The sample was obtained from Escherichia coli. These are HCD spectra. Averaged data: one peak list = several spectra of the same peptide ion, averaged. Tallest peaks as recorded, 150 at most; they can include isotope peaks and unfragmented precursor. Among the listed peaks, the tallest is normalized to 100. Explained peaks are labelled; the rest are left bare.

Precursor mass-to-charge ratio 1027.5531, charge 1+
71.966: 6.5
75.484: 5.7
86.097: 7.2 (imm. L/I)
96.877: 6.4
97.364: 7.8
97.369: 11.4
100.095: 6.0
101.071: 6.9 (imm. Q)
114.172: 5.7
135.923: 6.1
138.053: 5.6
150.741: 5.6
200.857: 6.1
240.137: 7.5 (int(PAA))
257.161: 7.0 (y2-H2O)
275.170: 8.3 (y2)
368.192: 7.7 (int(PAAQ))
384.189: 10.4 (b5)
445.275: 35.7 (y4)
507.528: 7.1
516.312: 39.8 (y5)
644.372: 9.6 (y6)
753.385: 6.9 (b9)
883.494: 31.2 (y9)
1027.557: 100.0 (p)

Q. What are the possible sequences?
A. GSPAAQAGLQK
Confidence in the match: 0.99